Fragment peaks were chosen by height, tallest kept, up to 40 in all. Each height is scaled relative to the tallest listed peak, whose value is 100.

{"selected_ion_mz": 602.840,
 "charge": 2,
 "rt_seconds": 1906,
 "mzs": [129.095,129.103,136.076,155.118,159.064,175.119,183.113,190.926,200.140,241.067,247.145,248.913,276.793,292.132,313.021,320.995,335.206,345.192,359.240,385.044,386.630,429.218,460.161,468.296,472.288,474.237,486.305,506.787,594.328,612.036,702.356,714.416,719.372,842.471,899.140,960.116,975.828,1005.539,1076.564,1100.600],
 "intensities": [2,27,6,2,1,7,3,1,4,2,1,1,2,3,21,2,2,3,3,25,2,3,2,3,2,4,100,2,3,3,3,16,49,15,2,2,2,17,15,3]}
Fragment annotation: 175.119 -> y1; 486.305 -> y4; 714.416 -> y6; 842.471 -> y7; 1005.539 -> y8; 1076.564 -> y9; 200.140 -> b2; 719.372 -> b6; 468.296 -> y4-H2O; 183.113 -> b2-NH3; 345.192 -> b3-H2O; 474.237 -> b4-NH3; 335.206 -> a3; 594.328 -> precursor-NH3^2; 292.132 -> internal YQ; 136.076 -> Y immonium
Top candidate: KAYQIDPTLR
Est. probability: 99%
PTMs: none
Taxon: Homo sapiens
Measured neutral mass: 1203.665 Da

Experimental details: Organism of origin: Homo sapiens. Ion dissociation was performed by HCD.